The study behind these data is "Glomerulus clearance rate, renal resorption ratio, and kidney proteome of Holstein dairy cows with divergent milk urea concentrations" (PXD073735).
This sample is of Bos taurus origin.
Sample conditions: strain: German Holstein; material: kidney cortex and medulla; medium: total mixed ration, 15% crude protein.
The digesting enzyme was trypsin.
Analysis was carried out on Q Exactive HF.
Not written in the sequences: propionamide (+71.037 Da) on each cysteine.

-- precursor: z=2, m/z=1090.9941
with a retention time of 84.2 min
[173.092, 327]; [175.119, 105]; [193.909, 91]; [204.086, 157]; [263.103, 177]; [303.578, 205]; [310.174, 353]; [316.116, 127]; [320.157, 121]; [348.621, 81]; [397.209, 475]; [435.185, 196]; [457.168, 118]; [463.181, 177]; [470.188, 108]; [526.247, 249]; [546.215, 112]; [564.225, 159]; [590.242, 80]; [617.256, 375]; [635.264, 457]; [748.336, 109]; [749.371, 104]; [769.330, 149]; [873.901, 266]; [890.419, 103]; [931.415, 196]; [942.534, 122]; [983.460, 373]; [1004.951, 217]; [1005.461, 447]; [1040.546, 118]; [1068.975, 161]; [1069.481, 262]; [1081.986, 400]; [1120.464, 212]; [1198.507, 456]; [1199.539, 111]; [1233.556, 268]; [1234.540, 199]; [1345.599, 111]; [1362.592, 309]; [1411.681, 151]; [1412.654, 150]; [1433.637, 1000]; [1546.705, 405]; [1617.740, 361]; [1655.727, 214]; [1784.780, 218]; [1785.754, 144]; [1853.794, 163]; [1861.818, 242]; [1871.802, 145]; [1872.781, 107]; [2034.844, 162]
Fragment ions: 310.174 (y2) | 397.209 (y3) | 526.247 (y4) | 769.330 (y6) | 983.460 (y8) | 1120.464 (y9) | 1233.556 (y10) | 1362.592 (y11) | 1433.637 (y12) | 1546.705 (y13) | 1617.740 (y14) | 873.901 (y15(2+)) | 1861.818 (y16) | 931.415 (y16(2+)) | 1004.951 (y17(2+)) | 173.092 (b2) | 320.157 (b3) | 435.185 (b4) | 564.225 (b5) | 635.264 (b6) | 748.336 (b7) | 1198.507 (b11) | 1412.654 (b13) | 1655.727 (b15) | 1784.780 (b16) | 1871.802 (b17) | 2034.844 (b18) | 546.215 (b5-H2O) | 617.256 (b6-H2O) | 1853.794 (b17-H2O) | 1081.986 (precursor-H2O(2+)) | 263.103 (int. FD) | 463.181 (int. AFDE) | 1005.461 (y17(2+) isotope)
Possible sequences: {"TAFDEAIAELDTLNEESYK plus a sodium ion in place of a proton (+21.982 Da), site not determined": "90%"}
Neutral mass: 2179.974 Da